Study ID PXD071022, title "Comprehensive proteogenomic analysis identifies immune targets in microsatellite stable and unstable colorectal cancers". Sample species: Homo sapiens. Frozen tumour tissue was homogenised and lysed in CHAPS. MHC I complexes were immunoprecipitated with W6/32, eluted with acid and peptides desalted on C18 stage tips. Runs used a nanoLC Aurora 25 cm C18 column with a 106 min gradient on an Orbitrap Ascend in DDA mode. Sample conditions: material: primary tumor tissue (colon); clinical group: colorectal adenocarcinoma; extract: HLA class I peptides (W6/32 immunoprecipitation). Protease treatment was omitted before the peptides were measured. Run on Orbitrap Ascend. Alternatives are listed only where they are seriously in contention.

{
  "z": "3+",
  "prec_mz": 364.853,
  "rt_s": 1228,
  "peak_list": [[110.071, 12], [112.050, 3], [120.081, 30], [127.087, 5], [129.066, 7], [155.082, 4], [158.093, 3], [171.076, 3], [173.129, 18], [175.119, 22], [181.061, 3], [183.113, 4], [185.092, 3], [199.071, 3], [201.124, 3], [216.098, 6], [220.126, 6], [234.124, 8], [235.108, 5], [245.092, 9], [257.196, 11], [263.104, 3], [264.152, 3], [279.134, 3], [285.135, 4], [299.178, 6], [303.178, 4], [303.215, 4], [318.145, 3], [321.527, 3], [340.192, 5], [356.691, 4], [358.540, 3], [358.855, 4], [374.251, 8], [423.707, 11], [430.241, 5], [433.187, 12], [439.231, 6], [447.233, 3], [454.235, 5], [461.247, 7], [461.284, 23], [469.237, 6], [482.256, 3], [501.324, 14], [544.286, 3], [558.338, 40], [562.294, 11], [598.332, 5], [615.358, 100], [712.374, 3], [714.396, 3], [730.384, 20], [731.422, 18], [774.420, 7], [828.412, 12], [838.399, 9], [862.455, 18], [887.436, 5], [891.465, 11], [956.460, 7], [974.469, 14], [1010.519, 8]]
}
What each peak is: 615.358 (y6) | 558.338 (y5) | 120.081 (imm F) | 461.284 (y4) | 175.119 (y1) | 730.384 (y7) | 974.469 (y9-NH3) | 374.251 (y3) | 216.098 (b2) | 439.231 (y8²⁺) | 299.178 (y6-H2O²⁺) | 127.087 (GP-CO internal) | 235.108 (FD-CO internal) | 598.332 (y6-NH3) | 356.691 (y7-H2O²⁺) | 303.215 (y2) | 155.082 (GP internal) | 712.374 (y7-H2O) | 158.093 (y1-NH3) | 263.104 (FD internal) | 199.071 (b2-NH3) | 185.092 (PS internal)
Possible sequences:
1. TNFDGPSAKR (prob. 0.99)
Mods: none | Explained intensity: 52% | Bond coverage: 8 of 9 | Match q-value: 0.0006 | Protein: EKC/KEOPS complex subunit GON7 (GON7, Q9BXV9) | Residues: 86-95 | Protein's organism: Homo sapiens | Residues the ladder does not order: T1-N2